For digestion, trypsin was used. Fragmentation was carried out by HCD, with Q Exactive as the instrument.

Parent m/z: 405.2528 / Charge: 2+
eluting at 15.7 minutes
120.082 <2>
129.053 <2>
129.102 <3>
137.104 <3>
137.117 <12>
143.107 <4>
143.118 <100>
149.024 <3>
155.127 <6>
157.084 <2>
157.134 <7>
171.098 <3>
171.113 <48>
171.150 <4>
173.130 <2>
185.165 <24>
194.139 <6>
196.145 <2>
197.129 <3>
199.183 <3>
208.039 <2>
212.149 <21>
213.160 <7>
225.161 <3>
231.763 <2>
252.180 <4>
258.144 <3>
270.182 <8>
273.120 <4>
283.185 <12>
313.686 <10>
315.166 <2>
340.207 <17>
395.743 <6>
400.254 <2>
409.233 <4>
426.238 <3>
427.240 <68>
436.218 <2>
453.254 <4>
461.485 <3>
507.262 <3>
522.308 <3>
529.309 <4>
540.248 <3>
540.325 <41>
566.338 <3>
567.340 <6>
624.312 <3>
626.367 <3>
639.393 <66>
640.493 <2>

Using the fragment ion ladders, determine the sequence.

The uncharged mass of the precursor at m/z 405.2528 (2+) is 808.491 Da.

Take water plus a proton (19.018) as the start and read the y series from the C-terminus:
y1 155.127: +136.109 = K(+8.01)
y2 212.149: +57.022 = G
y3 283.185: +71.036 = A
y4 340.207: +57.022 = G
y5 427.240: +87.033 = S
y6 540.325: +113.085 = L/I
y7 639.393: +99.068 = V
Beyond the last y ion, up to the whole peptide (MH+): 170.11 = a gap that may be A + V, or G + L/I (this step gives no order)

b series, N-terminal residue first, counted from a proton (1.007):
b2 171.113: +170.106 = a gap that may be A + V, or G + L/I (this step gives no order)
b3 270.182: +99.069 = V

Reading, N- to C-terminus: [170.106]VLSGAGK[Label:13C(6)15N(2)] (unresolved stretches are given as masses). Leu and Ile weigh the same, so both are written L.

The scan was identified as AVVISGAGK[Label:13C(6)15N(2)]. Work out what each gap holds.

- AV: calculated 170.106, observed 170.106
Total: 808.490 Da calculated, 808.491 Da from the precursor.

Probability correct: 99%
Fragment annotation: 137.117: y1-H2O; 143.118: a2; 155.127: y1; 171.113: b2; 185.165: VI-CO internal; 194.139: y2-H2O; 212.149: y2; 213.160: VI internal; 258.144: ISG internal; 270.182: b3; 273.120: SGAG internal; 283.185: y3; 340.207: y4; 409.233: y5-H2O; 427.240: y5; 522.308: y6-H2O; 540.325: y6; 639.393: y7